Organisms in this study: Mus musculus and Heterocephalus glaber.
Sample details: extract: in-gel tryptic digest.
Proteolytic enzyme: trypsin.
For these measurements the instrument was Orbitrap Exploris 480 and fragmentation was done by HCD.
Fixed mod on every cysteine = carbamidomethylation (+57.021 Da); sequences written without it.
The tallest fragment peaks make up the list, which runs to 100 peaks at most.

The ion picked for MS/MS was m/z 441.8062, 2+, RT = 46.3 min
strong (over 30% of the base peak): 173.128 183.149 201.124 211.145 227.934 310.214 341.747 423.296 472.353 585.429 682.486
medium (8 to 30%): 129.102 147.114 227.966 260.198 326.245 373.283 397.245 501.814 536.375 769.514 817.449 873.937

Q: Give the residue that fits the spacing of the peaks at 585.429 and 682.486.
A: Spacing 97.057 -> proline (P), residue mass 97.053.

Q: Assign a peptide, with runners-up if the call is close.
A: LSPLVLLK
Probability correct: 99%

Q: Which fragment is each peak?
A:
129.10: y1-18
147.11: y1
173.13: a2
183.15: int PL-28
201.12: b2
211.15: int PL
260.20: y2
310.21: int PLV
326.25: int LVL
341.75: y6(2+)
373.28: y3
397.25: int SPLV
423.30: int PLVL
472.35: y4
585.43: y5
682.49: y6
769.51: y7

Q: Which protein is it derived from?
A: Alpha-2-antiplasmin (GW7_05090, G5BCV1, Heterocephalus glaber), residues 44 to 51; it is shared, with other genes numbering 1.

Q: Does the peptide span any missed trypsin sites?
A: None were missed.

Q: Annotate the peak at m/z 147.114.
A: The signal at m/z 147.114 corresponds to y1, namely the last residue (K), charge 1+.